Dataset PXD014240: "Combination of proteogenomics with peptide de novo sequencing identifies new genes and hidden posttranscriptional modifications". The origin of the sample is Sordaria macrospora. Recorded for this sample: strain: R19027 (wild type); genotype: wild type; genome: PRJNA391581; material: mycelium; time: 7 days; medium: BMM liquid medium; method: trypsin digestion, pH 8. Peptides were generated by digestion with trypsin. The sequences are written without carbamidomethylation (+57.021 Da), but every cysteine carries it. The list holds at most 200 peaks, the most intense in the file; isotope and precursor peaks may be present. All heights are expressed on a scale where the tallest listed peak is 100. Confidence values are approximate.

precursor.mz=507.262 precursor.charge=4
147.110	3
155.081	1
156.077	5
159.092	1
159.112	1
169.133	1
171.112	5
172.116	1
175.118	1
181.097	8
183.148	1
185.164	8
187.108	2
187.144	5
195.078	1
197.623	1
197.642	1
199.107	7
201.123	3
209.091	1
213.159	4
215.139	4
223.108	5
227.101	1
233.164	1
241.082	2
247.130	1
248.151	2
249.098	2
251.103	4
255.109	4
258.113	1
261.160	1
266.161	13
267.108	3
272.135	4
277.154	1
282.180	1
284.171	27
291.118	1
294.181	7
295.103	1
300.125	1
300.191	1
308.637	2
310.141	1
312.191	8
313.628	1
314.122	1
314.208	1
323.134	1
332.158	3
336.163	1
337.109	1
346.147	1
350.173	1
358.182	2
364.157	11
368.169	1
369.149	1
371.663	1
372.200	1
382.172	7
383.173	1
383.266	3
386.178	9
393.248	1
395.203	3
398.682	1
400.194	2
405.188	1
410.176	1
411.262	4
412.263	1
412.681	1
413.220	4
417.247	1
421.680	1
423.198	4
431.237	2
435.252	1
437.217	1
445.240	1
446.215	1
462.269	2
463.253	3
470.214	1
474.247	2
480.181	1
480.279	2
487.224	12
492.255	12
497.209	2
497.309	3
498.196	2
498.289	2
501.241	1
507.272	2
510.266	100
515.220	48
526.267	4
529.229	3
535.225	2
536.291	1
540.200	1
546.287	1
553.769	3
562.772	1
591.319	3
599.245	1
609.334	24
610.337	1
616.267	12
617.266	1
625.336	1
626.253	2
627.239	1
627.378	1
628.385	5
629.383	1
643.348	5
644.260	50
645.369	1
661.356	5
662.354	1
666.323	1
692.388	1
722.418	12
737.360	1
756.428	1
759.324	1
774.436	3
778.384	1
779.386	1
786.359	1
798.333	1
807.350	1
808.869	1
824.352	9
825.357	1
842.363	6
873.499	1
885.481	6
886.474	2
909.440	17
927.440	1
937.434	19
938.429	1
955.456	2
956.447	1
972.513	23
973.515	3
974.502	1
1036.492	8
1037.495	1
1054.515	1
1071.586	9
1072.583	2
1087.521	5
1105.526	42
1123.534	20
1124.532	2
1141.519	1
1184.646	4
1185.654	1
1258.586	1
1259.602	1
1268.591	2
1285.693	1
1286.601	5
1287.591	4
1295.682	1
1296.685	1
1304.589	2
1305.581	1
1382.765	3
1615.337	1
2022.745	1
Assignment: DRNEEPTLVSYIVPEHK
Probability correct: 99%
Modifications: none
Monoisotopic mass: 2025.0167 Da
Intensity explained: 72%
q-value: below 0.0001
Precursor neutral mass: 2025.019 Da
Peak labels: [(159.112, "int VS-CO"), (171.112, "int PT-CO"), (172.116, "int PT-CO 13C"), (181.097, "int PT-H2O"), (185.164, "int LV-CO"), (187.108, "int VS"), (187.144, "int TL-CO"), (199.107, "int PT"), (209.091, "int EP-H2O"), (213.159, "int LV"), (215.139, "int TL"), (223.108, "int SY-CO"), (227.101, "int EP"), (249.098, "int EH-H2O"), (251.103, "int SY"), (255.109, "b2-NH3"), (258.113, "b4^2+"), (266.161, "y2-H2O"), (267.108, "int EH"), (272.135, "b2"), (277.154, "int YI"), (282.180, "int LVS-H2O"), (284.171, "y2"), (294.181, "int PTL-H2O"), (300.191, "int LVS"), (312.191, "int PTL"), (313.628, "b5-H2O^2+"), (314.122, "b5-NH3^2+"), (314.208, "int TLV"), (332.158, "int VSY-H2O"), (350.173, "int VSY"), (358.182, "a3"), (368.169, "b3-H2O"), (369.149, "b3-NH3"), (386.178, "b3"), (395.203, "y3-H2O"), (400.194, "int RNE"), (411.262, "int PTLV"), (412.263, "int PTLV 13C"), (412.681, "b7-H2O^2+"), (421.680, "b7^2+"), (463.253, "int LVSY"), (487.224, "a4"), (492.255, "y4-H2O"), (497.209, "b4-H2O"), (498.196, "b4-NH3"), (498.289, "int PTLVS"), (510.266, "y4"), (515.220, "b4"), (536.291, "y9^2+"), (591.319, "y5-H2O"), (609.334, "y5"), (610.337, "y5 13C"), (616.267, "a5"), (617.266, "a5 13C"), (626.253, "b5-H2O"), (627.239, "b5-NH3"), (644.260, "b5"), (661.356, "int PTLVSY"), (662.354, "int PTLVSY 13C"), (722.418, "y6"), (824.352, "b7-H2O"), (825.357, "b7-H2O 13C"), (842.363, "b7"), (885.481, "y7"), (937.434, "b8-H2O"), (938.429, "b8-H2O 13C"), (972.513, "y8"), (973.515, "y8 13C"), (1054.515, "b9"), (1071.586, "y9"), (1072.583, "y9 13C"), (1123.534, "b10-H2O"), (1124.532, "b10-H2O 13C"), (1286.601, "b11-H2O"), (1382.765, "y12")]
Likely also present: HDAIVGQGIPIIER (3+, m/z 506.62): y1 175.118, y3 417.247, b4 437.217, y5 627.378, b8 778.384